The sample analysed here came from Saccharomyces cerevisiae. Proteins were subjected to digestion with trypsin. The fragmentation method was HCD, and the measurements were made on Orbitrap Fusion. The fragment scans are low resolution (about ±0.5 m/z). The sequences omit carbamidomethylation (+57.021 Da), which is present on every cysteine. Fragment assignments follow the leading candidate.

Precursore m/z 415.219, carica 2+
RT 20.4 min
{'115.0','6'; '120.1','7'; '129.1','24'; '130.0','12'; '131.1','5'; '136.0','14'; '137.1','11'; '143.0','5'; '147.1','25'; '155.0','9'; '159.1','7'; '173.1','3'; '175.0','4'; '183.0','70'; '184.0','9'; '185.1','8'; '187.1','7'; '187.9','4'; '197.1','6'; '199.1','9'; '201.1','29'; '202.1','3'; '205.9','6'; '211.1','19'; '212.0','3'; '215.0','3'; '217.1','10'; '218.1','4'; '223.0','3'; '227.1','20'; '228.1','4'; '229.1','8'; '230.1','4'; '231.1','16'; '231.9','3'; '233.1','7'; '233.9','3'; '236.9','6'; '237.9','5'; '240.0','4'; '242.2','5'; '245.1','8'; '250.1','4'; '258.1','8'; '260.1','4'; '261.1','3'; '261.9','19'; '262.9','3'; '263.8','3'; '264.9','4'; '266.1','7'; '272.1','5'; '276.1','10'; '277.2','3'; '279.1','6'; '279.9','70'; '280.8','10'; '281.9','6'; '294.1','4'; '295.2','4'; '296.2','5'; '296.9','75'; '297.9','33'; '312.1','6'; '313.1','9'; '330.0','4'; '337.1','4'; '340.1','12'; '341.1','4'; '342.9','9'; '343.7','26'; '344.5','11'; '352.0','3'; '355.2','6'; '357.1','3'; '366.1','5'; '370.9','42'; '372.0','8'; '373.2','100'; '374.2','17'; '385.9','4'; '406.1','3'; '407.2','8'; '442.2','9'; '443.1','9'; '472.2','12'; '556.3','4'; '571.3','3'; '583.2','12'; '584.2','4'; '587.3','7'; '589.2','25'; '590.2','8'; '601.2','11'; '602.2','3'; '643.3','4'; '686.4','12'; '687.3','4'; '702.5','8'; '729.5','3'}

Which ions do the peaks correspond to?
147.1 y1 +K, 276.1 y2 +E, 373.2 y3 +P, 472.2 y4 +V, 601.2 y5 +E, 229.1 b2 +EV, 129.1 y1-H2O, 258.1 y2-H2O, 355.2 y3-H2O, 583.2 y5-H2O, 211.1 b2-H2O, 340.1 b3-H2O, 201.1 a2, 374.2 y3 iso1, 602.2 y5 iso1

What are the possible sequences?
EVEVPEK [0.95]

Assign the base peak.
m/z: 373.2 | Ion: y3 | Description: the last 3 residues (PEK), charge 1+